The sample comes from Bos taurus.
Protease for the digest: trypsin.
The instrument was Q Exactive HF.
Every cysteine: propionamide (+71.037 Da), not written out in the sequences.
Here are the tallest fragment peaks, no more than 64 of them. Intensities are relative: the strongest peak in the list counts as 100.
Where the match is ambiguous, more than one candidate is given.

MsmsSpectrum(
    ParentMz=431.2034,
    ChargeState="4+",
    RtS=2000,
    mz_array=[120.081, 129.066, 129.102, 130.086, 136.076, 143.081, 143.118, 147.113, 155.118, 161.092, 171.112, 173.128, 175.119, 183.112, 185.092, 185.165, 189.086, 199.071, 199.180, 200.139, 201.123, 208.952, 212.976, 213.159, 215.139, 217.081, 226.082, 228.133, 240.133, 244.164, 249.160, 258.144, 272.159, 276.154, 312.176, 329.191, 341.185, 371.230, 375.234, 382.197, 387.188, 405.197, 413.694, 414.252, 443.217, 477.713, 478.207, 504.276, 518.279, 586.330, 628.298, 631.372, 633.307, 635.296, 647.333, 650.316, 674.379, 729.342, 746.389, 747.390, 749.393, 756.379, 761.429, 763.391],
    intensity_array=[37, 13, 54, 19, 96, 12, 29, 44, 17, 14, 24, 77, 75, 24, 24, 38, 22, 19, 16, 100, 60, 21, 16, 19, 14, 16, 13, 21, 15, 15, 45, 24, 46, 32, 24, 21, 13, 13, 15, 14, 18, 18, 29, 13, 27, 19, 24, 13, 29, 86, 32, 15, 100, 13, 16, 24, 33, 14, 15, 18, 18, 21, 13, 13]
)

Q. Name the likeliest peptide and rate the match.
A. TVAVYSEQDTGQMHR
Posterior probability: 99%

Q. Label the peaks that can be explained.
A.
136.076	imm. Y
173.128	a2
175.119	y1
183.112	b2-H2O
201.123	b2
244.164	a3
272.159	b3
312.176	y2
371.230	b4
443.217	y3
477.713	y8-H2O²⁺
478.207	y8-NH3²⁺
628.298	y5
729.342	y6

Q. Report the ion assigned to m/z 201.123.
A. m/z 201.123 = b2; the first 2 residues (TV), charge 1+.

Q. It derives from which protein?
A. Pyruvate carboxylase, mitochondrial (PC, Q29RK2), residues 63 to 77; number of other genes with the same peptide: 1.

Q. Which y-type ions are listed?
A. y1, y2, y3, y5 and y6.

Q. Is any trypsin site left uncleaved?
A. Zero missed sites.